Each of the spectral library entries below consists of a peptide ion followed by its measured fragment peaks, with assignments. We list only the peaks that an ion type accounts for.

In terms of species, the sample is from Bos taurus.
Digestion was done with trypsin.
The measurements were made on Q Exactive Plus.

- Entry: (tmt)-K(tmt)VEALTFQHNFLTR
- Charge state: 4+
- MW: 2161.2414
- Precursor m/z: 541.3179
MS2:
1. 110.071 : 1.00 = Imm-H
2. 120.081 : 0.73 = Imm-F
3. 550.857 : 0.42 = b6²⁺
4. 500.333 : 0.41 = b5²⁺
5. 443.791 : 0.40 = b4²⁺
6. 175.119 : 0.38 = y1
7. 230.170 : 0.38 = tag ion
8. 650.361 : 0.33 = y5
9. 408.273 : 0.29 = b3²⁺
10. 536.315 : 0.19 = y4
11. 787.420 : 0.19 = y6
12. 101.071 : 0.16 = Imm-Q
13. 624.391 : 0.11 = b7²⁺
14. 688.426 : 0.11 = b8²⁺
15. 158.092 : 0.10 = y1-NH3
16. 259.139 : 0.08 = y2-NH3
17. 389.250 : 0.07 = y3
18. 252.109 : 0.07 = int HN
19. 112.087 : 0.07 = Imm-R-NH3
20. 102.055 : 0.06 = Imm-E
21. 276.165 : 0.06 = y2
22. 394.213 : 0.06 = y6²⁺
23. 615.388 : 0.05 = b7-H2O²⁺
24. 262.119 : 0.05 = int NF
END
P(correct): 99%

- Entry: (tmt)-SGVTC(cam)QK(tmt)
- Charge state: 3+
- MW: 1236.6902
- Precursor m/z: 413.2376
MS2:
1. 374.223 : 1.00 = b2
2. 376.275 : 0.87 = y1
3. 473.291 : 0.83 = b3
4. 230.170 : 0.64 = tag ion
5. 133.043 : 0.63 = Imm-C(cam)
6. 445.297 : 0.56 = a3
7. 504.334 : 0.46 = y2
8. 487.307 : 0.41 = y2-NH3
9. 556.328 : 0.30 = b4-H2O
10. 574.338 : 0.27 = b4
11. 317.201 : 0.16 = b1
12. 101.071 : 0.16 = Imm-Q
13. 346.229 : 0.12 = a2
14. 664.364 : 0.11 = y3
15. 546.343 : 0.11 = a4
16. 486.322 : 0.09 = y2-H2O
17. 244.156 : 0.07 = y2-NH3²⁺
18. 289.207 : 0.06 = a1
19. 647.338 : 0.05 = y3-NH3
20. 324.173 : 0.03 = y3-NH3²⁺
21. 262.085 : 0.03 = int TC(cam)
22. 289.096 : 0.03 = int C(cam)Q
END
P(correct): 99%

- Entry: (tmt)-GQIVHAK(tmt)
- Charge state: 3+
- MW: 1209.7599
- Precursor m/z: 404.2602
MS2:
1. 110.071 : 1.00 = Imm-H
2. 415.249 : 0.57 = b2
3. 447.312 : 0.42 = y2
4. 230.170 : 0.39 = tag ion
5. 528.333 : 0.37 = b3
6. 376.275 : 0.36 = y1
7. 584.370 : 0.19 = y3
8. 500.339 : 0.16 = a3
9. 292.689 : 0.16 = y3²⁺
10. 627.401 : 0.16 = b4
11. 387.255 : 0.12 = a2
12. 287.191 : 0.08 = b1
13. 209.103 : 0.07 = int HA
14. 599.406 : 0.04 = a4
15. 181.108 : 0.03 = int HA-CO
16. 683.434 : 0.02 = y4
17. 382.734 : 0.02 = b5²⁺
18. 237.133 : 0.02 = int VH
19. 359.247 : 0.02 = y1-NH3
20. 398.257 : 0.01 = parent-H2O³⁺
END
P(correct): 99%

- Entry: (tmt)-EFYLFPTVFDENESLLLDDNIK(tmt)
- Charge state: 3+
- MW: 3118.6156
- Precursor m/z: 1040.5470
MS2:
1. 782.425 : 1.00 = b4
2. 929.492 : 0.95 = b5
3. 376.276 : 0.81 = y1
4. 120.081 : 0.74 = Imm-F
5. 230.170 : 0.65 = tag ion
6. 669.339 : 0.55 = b3
7. 946.535 : 0.50 = y6
8. 833.451 : 0.47 = y5
9. 603.401 : 0.29 = y3
10. 1226.663 : 0.27 = b8
11. 1127.581 : 0.27 = b7
12. 1059.620 : 0.26 = y7
13. 1172.711 : 0.22 = y8
14. 244.092 : 0.20 = int EN
15. 718.431 : 0.20 = y4
16. 489.359 : 0.18 = y2
17. 506.280 : 0.17 = b2
18. 226.082 : 0.17 = int EN-H2O
19. 560.274 : 0.16 = int PTVFD
20. 136.075 : 0.15 = Imm-Y
END
P(correct): 99%

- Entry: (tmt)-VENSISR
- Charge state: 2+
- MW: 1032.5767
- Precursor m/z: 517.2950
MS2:
1. 230.170 : 1.00 = tag ion
2. 175.119 : 0.76 = y1
3. 659.353 : 0.55 = b4
4. 158.092 : 0.32 = y1-NH3
5. 572.322 : 0.30 = b3
6. 245.124 : 0.28 = y2-NH3
7. 458.280 : 0.24 = b2
8. 631.359 : 0.19 = a4
9. 112.087 : 0.18 = Imm-R-NH3
10. 301.243 : 0.17 = a1
11. 576.308 : 0.17 = y5
12. 329.238 : 0.17 = b1
13. 705.352 : 0.14 = y6
14. 772.438 : 0.13 = b5
15. 641.343 : 0.12 = b4-H2O
16. 508.283 : 0.12 = parent-H2O²⁺
17. 262.149 : 0.10 = y2
18. 744.440 : 0.09 = a5
19. 313.113 : 0.09 = int ENS-H2O
20. 331.124 : 0.06 = int ENS
21. 559.286 : 0.06 = y5-NH3
22. 462.266 : 0.06 = y4
END
P(correct): 99%